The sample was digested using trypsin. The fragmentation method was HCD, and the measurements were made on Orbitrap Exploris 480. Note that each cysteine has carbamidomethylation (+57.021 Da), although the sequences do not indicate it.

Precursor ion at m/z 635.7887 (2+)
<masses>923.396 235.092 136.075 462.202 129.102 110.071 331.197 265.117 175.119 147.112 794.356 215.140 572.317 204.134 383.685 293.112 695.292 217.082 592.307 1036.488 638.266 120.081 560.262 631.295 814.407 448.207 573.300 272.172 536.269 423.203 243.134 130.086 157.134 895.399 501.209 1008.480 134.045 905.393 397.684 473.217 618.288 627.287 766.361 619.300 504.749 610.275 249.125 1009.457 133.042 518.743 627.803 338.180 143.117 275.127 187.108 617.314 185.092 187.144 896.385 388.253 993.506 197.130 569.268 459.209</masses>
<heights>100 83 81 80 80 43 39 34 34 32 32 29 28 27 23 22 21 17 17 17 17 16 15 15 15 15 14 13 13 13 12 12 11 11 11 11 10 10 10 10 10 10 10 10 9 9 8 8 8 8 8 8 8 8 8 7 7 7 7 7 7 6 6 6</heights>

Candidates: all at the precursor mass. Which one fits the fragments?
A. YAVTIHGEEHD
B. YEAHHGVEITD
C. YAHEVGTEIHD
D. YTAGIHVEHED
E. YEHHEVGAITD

B, peptide YEAHHGVEITD. b and y ions matched in the spectrum: 4 for A, 13 for B, 5 for C, 5 for D and 8 for E.

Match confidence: confident, 99%
Annotated peaks:
110.071 Imm-H
134.045 y1
136.075 Imm-Y
187.144 int(IT-CO)
197.130 int(IT-H2O)
215.140 int(IT)
217.082 y2-H2O
235.092 y2
243.134 int(EI)
265.117 a2
293.112 b2
397.684 b7++
459.209 y4-H2O
462.202 b8++
501.209 b4
518.743 b9++
560.262 b10-H2O++
569.268 b10++
610.275 a5
638.266 b5
695.292 b6
766.361 a7
794.356 b7
895.399 a8
905.393 b8-H2O
923.396 b8
1036.488 b9